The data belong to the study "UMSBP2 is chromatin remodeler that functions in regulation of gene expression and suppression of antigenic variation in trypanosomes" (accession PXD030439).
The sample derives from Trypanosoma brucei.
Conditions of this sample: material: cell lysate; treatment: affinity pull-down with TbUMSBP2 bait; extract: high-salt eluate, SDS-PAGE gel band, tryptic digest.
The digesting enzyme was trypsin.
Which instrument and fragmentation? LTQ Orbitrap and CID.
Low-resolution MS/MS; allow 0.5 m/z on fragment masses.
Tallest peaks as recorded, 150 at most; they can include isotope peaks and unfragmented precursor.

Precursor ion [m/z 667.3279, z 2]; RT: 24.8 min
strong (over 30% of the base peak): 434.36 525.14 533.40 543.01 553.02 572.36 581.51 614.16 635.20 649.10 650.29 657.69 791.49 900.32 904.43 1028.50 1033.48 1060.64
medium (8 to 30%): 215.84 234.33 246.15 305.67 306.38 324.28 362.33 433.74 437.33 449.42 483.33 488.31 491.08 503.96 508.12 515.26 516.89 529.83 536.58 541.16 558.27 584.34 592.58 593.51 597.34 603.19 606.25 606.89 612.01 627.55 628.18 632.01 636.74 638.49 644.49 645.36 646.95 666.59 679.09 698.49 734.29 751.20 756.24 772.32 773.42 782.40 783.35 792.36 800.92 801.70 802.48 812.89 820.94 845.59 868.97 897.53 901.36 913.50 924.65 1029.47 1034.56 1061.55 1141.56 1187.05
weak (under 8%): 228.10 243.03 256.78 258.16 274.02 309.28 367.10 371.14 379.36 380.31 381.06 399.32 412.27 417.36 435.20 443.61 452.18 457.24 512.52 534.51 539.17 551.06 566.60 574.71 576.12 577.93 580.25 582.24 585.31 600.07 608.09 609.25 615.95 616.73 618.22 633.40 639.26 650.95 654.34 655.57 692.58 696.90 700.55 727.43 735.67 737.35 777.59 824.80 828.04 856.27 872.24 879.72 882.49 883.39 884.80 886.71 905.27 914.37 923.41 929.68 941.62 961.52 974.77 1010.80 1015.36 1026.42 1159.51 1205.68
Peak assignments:
- 434.36: y3 +QMR
- 533.40: y4 +V
- 791.49: y6 +EE
- 904.43: y7 +L
- 1033.48: y8 +E
- 581.51: y9++ +Q
- 900.32: b8
- 1028.50: b9 +Q
- 1159.51: b10 +M
- 412.27: b4-H2O
- 654.34: b6-H2O
- 783.35: b7-H2O
- 882.49: b8-H2O
- 883.39: b8-NH3
- 1141.56: b10-H2O
- 515.26: y4-H2O or a5
- 435.20: y3 M+1
- 534.51: y4 M+1
- 792.36: y6 M+1
- 901.36: b8 M+1
- 905.27: y7 M+1
- 1029.47: b9 M+1
- 1034.56: y8 M+1
Peptide candidates:
* TAQELEEVQMR: 99%
Modifications: none
Formula: C54H92N16O21S
Calculated mass: 1332.6344 Da
Matched intensity: 28%
Backbone bonds with an ion: 8 of 10
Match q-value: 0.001
Protein match: DM10 domain-containing protein (Tb11.47.0006, Q387A9)
Protein positions: 397-407